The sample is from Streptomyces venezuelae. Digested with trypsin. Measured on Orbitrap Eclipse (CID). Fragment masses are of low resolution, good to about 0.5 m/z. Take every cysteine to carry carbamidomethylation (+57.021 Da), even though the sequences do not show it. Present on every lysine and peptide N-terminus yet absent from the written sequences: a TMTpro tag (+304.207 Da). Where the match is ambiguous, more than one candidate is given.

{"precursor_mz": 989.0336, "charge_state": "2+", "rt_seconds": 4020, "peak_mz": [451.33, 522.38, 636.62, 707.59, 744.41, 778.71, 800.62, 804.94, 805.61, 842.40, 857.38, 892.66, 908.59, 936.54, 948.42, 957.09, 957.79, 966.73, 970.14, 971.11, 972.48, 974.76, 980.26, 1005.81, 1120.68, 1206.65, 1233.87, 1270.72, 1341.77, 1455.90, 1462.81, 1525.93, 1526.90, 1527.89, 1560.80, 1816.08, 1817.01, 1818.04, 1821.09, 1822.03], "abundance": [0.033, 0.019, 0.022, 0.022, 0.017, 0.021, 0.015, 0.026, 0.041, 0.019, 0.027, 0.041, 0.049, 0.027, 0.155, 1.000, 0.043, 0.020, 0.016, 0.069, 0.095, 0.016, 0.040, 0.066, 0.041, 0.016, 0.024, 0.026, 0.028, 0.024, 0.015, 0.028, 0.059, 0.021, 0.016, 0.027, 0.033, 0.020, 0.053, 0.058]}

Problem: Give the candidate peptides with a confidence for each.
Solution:
  M(ox)YEIDLNAANAK | almost certain, 99%

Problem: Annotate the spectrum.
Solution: 451.33 y1; 522.38 y2; 636.62 y3; 707.59 y4; 778.71 y5; 892.66 y6; 1005.81 y7; 1120.68 y8; 1233.87 y9; 1525.93 y11; 744.41 b3; 857.38 b4; 972.48 b5; 1270.72 b8; 1341.77 b9; 1455.90 b10; 1526.90 b11; 980.26 parent-H2O^2+; 1527.89 b11 iso1

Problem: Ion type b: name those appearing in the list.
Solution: b3, b4, b5, b8, b9, b10 and b11.

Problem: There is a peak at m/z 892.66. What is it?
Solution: The peak at m/z 892.66 is the ion y6, which here means the last 6 residues (NAANAK), charge 1+.